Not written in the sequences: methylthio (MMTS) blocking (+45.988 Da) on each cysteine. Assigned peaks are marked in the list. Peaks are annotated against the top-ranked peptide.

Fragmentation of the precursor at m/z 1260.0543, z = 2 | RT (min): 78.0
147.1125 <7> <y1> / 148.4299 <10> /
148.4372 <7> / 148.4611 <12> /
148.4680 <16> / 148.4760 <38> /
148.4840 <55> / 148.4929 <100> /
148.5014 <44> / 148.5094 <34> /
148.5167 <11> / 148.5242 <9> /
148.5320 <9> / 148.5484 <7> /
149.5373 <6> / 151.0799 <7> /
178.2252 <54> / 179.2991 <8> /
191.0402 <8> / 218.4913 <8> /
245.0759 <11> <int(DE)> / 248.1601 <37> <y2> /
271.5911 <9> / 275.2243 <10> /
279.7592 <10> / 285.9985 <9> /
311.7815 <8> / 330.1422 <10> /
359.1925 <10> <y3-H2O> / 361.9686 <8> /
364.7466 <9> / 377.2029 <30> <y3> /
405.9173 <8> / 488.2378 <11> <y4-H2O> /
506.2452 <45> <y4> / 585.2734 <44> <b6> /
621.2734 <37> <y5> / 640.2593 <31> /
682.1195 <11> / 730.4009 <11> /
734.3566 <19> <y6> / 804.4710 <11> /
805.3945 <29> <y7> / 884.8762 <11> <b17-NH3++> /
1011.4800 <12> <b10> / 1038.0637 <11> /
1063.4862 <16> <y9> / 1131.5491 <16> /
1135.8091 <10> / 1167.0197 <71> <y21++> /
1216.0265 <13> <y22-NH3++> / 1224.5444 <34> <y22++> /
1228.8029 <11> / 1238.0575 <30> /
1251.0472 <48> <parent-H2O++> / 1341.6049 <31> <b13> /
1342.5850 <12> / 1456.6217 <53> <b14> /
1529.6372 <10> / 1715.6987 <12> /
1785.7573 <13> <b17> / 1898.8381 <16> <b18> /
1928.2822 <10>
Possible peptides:
1) AN[Deamidated]GNARPETVTNDDEEALDEETK: 98%
Theoretical neutral mass: 2518.0943 Da
Explained intensity: 46%
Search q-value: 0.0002
Protein match: RNA-binding protein 25 (Rbm25, B2RY56)
Taxon: Mus musculus
Observed mass: 2518.094 Da

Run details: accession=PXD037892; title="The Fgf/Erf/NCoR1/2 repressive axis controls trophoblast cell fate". The sample was obtained from Mus musculus. Anti-FLAG M2 co-immunoprecipitation from nuclear extracts of Tbl1x-3xFlag trophoblast stem cells; on-bead trypsin/LysC digestion; nano RSLC coupled to Orbitrap Fusion Lumos or Q Exactive HF. Recorded for this sample: strain: TSGFP trophoblast stem cell line; material: trophoblast stem cells; genotype: Tbl1x-3xFlag overexpression; treatment: PD0325901; dose: 3 µM; extract: anti-FLAG co-immunoprecipitation of nuclear extract, on-bead digest; method: Orbitrap Fusion Lumos. The proteins had been digested by trypsin. Fragmentation by HCD.